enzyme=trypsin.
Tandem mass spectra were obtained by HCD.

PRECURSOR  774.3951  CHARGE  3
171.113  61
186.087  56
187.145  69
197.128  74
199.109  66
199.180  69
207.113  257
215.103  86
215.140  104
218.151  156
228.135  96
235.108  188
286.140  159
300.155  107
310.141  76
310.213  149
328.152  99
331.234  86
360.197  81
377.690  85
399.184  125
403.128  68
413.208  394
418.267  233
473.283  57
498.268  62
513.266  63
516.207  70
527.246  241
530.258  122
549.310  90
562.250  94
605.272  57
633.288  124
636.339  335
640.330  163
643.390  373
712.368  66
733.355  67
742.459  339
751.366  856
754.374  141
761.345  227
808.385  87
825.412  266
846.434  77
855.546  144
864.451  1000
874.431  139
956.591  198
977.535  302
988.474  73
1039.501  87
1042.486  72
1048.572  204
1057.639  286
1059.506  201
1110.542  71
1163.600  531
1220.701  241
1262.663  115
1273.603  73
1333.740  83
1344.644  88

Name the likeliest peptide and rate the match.
YAPTEAQLNAVDALIDSMSLAK
Reliability: 0.99

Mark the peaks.
171.113 → int(AV)
186.087 → int(NA)
199.109 → int(PT)
207.113 → a2
215.103 → int(VD)
218.151 → y2
228.135 → int(LN)
235.108 → b2
286.140 → int(AVD)
300.155 → int(DAL)
310.141 → int(PTE-H2O)
328.152 → int(PTE)
331.234 → y3
418.267 → y4
527.246 → int(PTEAQ)
549.310 → y5
562.250 → b5
633.288 → b6
636.339 → y6
640.330 → int(PTEAQL)
733.355 → y7-H2O
751.366 → y7
761.345 → b7
846.434 → y8-H2O
864.451 → y8
874.431 → b8
977.535 → y9
988.474 → b9
1042.486 → b10-NH3
1048.572 → y10
1059.506 → b10
1163.600 → y11
1262.663 → y12
1273.603 → b12
1344.644 → b13

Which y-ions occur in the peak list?
y2, y3, y4, y5, y6, y7, y8, y9, y10, y11 and y12.

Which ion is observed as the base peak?
m/z 864.451 = y8; the last 8 residues (IDSMSLAK), charge 1+.